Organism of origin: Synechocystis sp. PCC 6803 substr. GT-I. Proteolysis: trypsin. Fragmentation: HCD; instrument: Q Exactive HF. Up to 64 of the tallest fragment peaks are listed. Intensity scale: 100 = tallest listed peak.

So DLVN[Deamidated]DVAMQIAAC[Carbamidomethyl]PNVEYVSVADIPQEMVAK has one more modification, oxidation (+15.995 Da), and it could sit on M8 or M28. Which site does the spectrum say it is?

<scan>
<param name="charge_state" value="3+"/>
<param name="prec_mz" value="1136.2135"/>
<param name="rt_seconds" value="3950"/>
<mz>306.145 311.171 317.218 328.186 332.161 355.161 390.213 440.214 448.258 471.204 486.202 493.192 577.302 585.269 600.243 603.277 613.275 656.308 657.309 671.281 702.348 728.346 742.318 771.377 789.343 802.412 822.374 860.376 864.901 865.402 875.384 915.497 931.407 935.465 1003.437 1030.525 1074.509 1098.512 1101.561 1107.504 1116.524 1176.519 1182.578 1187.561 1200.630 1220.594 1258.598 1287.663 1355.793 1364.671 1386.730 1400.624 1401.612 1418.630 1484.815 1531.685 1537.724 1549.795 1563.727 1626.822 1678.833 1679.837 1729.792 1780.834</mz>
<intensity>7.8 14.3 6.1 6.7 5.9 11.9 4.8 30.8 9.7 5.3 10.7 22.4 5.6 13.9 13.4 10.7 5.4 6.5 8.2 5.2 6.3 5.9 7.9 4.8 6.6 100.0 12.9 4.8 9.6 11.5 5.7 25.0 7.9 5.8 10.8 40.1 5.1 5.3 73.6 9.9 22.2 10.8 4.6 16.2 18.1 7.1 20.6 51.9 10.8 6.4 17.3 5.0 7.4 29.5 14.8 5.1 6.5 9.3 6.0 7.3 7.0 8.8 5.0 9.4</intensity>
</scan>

It sits on M8: DLVN[Deamidated]DVAM[Oxidation]QIAAC[Carbamidomethyl]PNVEYVSVADIPQEMVAK. Placement on M8 fits y7 at 802.412, y10 at 1101.561 and y12 at 1287.663; placement on M28 does not.

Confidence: 0.95
Interpreted peaks: 802.412 y7; 1101.561 y10; 1287.663 y12; 1030.525 y9; 440.214 int. PNVE; 1418.630 b13; 915.497 y8; 1116.524 b10; 1258.598 b12; 1200.630 y11; 1386.730 y13; 1187.561 b11; 311.171 int. PNV; 585.269 int. PQEMV; 355.161 int. PQE; 1003.437 b9; 486.202 int. PQEM; 603.277 int. PNVEY; 448.258 y4; 1549.795 y14; 1679.837 y15 isotope; 657.309 b6; 1401.612 b13-NH3; 1678.833 y15; 328.186 b3; 656.308 int. PQEMVA; 702.348 int. PNVEYV; 317.218 y3; 728.346 b7; 875.384 b8; 577.302 y5; 1098.512 b10-H2O; 471.204 int. C[Carbamidomethyl]PNV; 1400.624 b13-H2O